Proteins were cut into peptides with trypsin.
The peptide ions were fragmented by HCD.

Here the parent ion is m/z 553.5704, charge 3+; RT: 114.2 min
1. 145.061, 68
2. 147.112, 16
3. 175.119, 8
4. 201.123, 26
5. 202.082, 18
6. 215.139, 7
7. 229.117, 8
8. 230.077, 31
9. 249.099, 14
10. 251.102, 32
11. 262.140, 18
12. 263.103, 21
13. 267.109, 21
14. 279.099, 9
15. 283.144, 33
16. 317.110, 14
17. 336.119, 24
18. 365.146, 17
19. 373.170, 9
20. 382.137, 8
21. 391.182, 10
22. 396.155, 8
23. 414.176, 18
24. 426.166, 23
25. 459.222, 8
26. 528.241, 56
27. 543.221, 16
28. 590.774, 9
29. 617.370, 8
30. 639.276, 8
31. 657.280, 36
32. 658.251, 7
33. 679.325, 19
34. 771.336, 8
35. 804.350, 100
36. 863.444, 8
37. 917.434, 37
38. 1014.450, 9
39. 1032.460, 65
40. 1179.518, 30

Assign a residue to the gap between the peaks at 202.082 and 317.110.
For a gap of 115.028, the match is aspartate (D), with residue mass 115.027.

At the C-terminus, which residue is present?
Lysine, symbol K.

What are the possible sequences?
SGGDYFDIFEHEDK (prob. 99%)

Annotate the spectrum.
[(147.112, "y1+"), (262.140, "y2+"), (391.182, "y3+"), (528.241, "y4+"), (657.280, "y5+"), (804.350, "y6+"), (917.434, "y7+"), (459.222, "y7++"), (1032.460, "y8+"), (1179.518, "y9+"), (145.061, "b2+"), (202.082, "b3+"), (317.110, "b4+"), (373.170, "y3-H2O+"), (639.276, "y5-H2O+"), (1014.450, "y8-H2O+"), (201.123, "DI-CO internal"), (229.117, "DI internal"), (230.077, "GGD internal"), (249.099, "EH-H2O internal"), (251.102, "DY-CO internal"), (263.103, "FD internal"), (267.109, "EH internal"), (279.099, "DY internal"), (336.119, "GDY internal"), (382.137, "HED internal"), (414.176, "FEH internal"), (426.166, "DYF internal"), (543.221, "FEHE internal")]

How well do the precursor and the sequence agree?
The theoretical value, m/z 553.5705, yields a relative error of -0.2 ppm.